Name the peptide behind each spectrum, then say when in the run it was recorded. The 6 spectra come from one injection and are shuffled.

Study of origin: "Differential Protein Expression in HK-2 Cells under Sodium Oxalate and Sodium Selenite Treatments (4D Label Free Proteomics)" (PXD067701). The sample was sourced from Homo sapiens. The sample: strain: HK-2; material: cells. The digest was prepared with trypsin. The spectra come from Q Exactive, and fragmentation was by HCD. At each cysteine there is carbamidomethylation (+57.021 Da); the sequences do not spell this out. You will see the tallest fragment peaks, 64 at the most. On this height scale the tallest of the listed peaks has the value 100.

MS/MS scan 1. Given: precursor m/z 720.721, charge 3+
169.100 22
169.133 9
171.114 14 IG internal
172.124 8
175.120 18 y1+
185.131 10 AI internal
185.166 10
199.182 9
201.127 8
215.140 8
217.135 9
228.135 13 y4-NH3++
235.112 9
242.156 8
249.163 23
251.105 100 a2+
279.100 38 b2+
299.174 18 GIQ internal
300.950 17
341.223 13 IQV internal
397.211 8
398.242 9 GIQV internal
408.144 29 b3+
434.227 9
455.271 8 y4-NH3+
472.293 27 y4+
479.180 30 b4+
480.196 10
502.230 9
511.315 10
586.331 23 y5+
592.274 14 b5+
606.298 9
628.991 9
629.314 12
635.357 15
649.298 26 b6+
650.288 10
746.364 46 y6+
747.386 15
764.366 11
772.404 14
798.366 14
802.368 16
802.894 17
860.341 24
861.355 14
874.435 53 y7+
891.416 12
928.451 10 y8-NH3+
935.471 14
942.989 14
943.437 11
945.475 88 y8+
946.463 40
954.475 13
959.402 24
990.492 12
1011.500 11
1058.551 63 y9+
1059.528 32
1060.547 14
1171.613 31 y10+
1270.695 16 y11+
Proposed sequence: DYEAIGIQVLLAQCNPTVR, probability 99%
Elution time: 132.7 minutes

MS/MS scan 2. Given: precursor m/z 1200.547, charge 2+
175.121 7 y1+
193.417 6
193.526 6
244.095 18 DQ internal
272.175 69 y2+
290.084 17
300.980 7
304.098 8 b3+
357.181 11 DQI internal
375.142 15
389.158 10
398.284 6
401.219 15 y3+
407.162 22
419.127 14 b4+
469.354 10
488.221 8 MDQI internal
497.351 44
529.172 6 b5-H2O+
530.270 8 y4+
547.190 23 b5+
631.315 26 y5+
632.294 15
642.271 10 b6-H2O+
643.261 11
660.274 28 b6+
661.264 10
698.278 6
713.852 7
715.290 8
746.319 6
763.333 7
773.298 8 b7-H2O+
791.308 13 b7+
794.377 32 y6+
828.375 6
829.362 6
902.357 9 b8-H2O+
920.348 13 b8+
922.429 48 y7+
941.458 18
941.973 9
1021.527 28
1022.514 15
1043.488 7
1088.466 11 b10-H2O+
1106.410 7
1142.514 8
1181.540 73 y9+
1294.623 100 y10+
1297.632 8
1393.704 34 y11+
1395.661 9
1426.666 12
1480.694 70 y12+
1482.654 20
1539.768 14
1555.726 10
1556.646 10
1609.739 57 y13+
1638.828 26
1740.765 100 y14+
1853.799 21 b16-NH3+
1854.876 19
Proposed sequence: GDMDQIMESVLCVQYTEEPR, probability 99%
Elution time: 128.8 minutes

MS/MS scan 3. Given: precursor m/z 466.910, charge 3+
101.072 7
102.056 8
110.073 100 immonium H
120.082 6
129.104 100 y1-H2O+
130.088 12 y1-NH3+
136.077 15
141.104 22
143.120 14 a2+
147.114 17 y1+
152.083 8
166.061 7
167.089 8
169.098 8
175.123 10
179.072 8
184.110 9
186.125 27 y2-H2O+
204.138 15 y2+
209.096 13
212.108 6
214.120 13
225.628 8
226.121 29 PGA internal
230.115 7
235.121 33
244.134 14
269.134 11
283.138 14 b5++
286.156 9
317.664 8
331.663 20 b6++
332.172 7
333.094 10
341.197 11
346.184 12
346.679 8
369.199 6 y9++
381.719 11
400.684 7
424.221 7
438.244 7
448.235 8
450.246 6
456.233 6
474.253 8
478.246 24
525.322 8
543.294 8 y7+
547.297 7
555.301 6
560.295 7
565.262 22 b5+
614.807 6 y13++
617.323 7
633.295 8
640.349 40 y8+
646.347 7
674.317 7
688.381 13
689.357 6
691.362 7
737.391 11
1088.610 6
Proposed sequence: GLHCPPPPGGPGAGK, probability 99%
Elution time: 16.4 minutes

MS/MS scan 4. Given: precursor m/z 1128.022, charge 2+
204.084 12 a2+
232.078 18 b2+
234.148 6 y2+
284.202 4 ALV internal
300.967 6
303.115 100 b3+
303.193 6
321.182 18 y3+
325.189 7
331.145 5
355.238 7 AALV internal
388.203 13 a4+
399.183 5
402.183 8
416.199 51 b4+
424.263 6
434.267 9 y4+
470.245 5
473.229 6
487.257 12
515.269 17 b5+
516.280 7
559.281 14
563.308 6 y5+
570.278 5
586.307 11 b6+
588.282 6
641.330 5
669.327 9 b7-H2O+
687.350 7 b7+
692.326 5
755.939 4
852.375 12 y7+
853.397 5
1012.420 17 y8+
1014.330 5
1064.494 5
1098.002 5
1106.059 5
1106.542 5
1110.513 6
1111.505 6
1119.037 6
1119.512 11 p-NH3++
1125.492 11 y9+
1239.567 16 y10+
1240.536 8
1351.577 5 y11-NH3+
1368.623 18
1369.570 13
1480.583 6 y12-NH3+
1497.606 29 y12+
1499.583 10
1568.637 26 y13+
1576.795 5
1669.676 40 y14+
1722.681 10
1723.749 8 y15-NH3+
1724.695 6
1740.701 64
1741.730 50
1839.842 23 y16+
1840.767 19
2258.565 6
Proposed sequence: CAALVATAEENLCCEELSSK, probability 99%
Elution time: 62.4 minutes

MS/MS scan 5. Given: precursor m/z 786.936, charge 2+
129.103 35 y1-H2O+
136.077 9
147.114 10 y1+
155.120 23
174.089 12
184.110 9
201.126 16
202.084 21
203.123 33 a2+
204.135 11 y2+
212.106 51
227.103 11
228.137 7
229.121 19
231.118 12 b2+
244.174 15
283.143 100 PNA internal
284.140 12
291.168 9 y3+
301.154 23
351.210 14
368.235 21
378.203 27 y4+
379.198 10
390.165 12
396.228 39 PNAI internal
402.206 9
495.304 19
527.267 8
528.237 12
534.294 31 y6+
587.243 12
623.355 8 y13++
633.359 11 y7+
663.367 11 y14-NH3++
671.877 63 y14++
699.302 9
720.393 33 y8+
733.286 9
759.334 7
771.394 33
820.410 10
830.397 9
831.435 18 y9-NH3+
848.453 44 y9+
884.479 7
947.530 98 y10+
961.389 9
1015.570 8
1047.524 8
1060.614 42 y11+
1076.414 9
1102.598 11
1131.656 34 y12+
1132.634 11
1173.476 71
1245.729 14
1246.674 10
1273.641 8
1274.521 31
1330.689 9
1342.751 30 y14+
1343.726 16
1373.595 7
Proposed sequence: VMPNAIVQSVGVSSGK, probability 99%
Likely also present: NSVTPDMMEEMYK, 2+, precursor 787.84. Ions: 202.08 -> b2+, 301.15 -> b3+, 961.39 -> y7+, 1076.41 -> y8+, 1173.48 -> y9+, 1274.52 -> y10+, 1373.60 -> y11+
Elution time: 49.3 minutes

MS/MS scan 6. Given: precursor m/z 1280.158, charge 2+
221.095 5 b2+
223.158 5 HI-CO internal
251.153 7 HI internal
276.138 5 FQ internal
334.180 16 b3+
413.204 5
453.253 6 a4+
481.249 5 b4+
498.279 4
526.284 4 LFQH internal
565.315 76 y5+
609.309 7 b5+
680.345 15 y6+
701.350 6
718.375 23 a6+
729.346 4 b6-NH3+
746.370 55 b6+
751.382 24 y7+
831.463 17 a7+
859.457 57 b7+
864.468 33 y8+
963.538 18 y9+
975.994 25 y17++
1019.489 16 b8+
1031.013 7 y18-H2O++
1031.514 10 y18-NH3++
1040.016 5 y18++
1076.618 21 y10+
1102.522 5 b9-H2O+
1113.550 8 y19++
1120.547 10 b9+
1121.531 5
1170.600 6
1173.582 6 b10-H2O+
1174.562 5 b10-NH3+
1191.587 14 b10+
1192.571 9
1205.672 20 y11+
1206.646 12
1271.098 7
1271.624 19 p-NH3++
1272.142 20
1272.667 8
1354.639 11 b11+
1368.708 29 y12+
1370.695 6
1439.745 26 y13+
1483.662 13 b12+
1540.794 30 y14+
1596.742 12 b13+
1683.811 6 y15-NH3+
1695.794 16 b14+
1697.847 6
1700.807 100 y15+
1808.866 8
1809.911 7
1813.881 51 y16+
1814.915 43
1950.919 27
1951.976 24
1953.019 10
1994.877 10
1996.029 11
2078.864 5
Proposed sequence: YGLFQHICTAYELVLADGSFVR, probability 99%
Elution time: 138.7 minutes